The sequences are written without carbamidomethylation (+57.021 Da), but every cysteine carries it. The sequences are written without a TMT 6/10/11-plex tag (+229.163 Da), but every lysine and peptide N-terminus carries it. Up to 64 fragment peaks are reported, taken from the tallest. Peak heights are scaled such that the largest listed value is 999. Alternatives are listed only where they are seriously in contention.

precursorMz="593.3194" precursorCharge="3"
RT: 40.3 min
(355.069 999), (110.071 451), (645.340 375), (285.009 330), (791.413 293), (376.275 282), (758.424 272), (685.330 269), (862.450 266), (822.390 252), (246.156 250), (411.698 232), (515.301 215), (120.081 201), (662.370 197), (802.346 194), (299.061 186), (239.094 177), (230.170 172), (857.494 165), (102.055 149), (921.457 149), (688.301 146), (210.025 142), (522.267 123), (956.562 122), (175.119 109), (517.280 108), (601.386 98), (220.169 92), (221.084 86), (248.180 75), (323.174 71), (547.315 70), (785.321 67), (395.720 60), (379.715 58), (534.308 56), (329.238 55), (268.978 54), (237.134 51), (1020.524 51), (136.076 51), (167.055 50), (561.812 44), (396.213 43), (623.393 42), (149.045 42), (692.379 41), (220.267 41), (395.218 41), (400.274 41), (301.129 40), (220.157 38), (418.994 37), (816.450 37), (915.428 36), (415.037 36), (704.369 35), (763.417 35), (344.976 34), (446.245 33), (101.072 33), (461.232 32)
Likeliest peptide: SEAQLVVHYFEAR, probability 0.99
Mods: only the fixed ones | Mass error: +0.1 ppm | Bond coverage: 10 of 12 | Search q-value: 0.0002 | Measured neutral mass: 1776.936 Da | Residues whose order the peaks leave open: S1-E2, F10-E11
Identified fragments:
m/z 110.071: imm H
m/z 645.340: b4
m/z 758.424: b5
m/z 685.330: y5
m/z 822.390: y6
m/z 246.156: y2
m/z 411.698: y6++
m/z 120.081: imm F
m/z 230.170: cleaved tag
m/z 857.494: b6
m/z 102.055: imm E
m/z 921.457: y7
m/z 522.267: y4
m/z 956.562: b7
m/z 175.119: y1
m/z 517.280: b3
m/z 547.315: b8++
m/z 1020.524: y8
m/z 136.076: imm Y
m/z 446.245: b2
m/z 101.072: imm Q
m/z 461.232: y7++

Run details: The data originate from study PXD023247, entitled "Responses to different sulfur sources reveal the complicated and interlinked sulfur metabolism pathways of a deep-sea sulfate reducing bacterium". The sample derives from Oceanidesulfovibrio marinus. The sample: run type: fraction series; strain: CS1; material: cells. Digestion of the proteins employed trypsin. Data were collected with HCD fragmentation on Q Exactive Plus.